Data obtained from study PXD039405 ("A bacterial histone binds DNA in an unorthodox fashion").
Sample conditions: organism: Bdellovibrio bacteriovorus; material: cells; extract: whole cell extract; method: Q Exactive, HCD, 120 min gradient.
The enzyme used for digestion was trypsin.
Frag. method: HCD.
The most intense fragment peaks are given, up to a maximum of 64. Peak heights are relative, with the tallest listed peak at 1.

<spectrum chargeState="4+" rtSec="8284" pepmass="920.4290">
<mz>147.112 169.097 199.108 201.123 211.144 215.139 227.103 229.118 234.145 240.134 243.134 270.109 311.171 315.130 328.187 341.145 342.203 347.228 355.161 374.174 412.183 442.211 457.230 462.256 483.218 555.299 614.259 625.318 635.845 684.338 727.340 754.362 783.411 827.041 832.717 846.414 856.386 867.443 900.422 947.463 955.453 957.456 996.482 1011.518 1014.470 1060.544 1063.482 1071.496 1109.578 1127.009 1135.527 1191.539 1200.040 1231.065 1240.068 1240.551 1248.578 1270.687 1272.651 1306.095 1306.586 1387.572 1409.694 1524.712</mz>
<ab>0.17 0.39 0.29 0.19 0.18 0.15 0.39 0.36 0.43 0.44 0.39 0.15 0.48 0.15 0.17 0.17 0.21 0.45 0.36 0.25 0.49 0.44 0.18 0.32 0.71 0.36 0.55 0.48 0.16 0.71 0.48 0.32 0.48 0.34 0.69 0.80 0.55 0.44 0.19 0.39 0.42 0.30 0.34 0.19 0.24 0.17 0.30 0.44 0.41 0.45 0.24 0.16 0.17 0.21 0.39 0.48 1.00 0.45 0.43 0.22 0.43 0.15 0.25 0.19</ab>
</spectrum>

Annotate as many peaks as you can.
y1 (147.112); y2 (234.145); y3 (347.228); y4 (462.256); y5 (625.318); y6 (754.362); y7 (867.443); y8 (996.482); y9 (1109.578); y10 (1272.651); y11 (1409.694); y12 (1524.712); y14++ (900.422); y15++ (957.456); y16++ (1014.470); y17++ (1071.496); y18++ (1135.527); y19++ (1200.040); y20++ (1248.578); y20+++ (832.717); y21++ (1306.095); b3 (270.109); b4 (341.145); b5 (412.183); b6 (483.218); b7 (614.259); b8 (727.340); b9 (856.386); b10 (955.453); y18-NH3++ (1127.009); y19-NH3++ (1191.539); y20-NH3++ (1240.068); int PA (169.097); int PE-CO (199.108); int LS (201.123); int LE-CO (215.139); int PE (227.103); int EV (229.118); int PAA (240.134); int LE (243.134); int PAAA (311.171); int VLD (328.187); int LEV (342.203); int PEQ (355.161); int MLE (374.174); int PAAAM (442.211); int EVLD (457.230); int PAAAML (555.299); y21++ isotope (1306.586)

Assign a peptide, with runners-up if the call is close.
GDPAAAMLEVLDPEQNNNFQDHYLELEYDLSK
Confidence in the match: secure